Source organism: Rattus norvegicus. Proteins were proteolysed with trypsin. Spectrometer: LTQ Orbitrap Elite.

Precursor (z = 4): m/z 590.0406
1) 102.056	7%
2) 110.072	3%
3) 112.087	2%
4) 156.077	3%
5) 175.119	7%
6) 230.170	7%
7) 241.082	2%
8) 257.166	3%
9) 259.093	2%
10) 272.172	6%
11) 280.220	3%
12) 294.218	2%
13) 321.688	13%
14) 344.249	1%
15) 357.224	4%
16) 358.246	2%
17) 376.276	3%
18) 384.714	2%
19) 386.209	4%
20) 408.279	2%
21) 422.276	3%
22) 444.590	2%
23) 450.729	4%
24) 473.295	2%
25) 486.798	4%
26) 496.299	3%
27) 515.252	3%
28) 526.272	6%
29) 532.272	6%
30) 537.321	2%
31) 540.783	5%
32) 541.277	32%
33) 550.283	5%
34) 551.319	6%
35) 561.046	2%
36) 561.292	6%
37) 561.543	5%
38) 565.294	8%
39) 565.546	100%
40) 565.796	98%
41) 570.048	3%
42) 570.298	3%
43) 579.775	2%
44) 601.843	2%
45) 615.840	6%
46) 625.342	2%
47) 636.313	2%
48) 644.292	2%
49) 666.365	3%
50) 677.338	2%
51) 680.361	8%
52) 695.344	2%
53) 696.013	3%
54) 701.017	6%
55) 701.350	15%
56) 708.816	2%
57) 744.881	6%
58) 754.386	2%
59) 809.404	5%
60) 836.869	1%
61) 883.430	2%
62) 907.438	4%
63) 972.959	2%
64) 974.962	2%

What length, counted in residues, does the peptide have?
Number of residues: 14.

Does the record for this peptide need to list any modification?
Yes. Mods: a TMT 6/10/11-plex tag on the N-terminus, a TMT 6/10/11-plex tag on K1 and phosphorylation on S13.

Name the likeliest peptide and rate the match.
[TMT6plex]-K[TMT6plex]QQEEEEEEERLS[Phospho]R
Reliability: 0.99
Runners-up: -

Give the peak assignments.
102.056: Imm-E, 112.087: Imm-R-NH3, 175.119: y_1, 230.170: whole tag, 241.082: internal EE-H2O, 257.166: y_4-H3PO4^2, 259.093: internal EE, 294.218: b_1^2, 321.688: y_5-H3PO4^2, 357.224: y_3-H3PO4, 358.246: b_2^2, 386.209: y_6-H3PO4^2, 422.276: b_3^2, 450.729: y_7-H3PO4^2, 486.798: b_4^2, 515.252: y_8-H3PO4^2, 551.319: b_5^2, 565.546: precursor-H3PO4^4, 565.796: precursor-H3PO4^4+i, 579.775: y_9-H3PO4^2, 615.840: b_6^2, 644.292: y_10-H3PO4^2, 680.361: b_7^2, 708.816: y_11-H3PO4^2, 744.881: b_8^2, 809.404: b_9^2, 836.869: y_13-H3PO4^2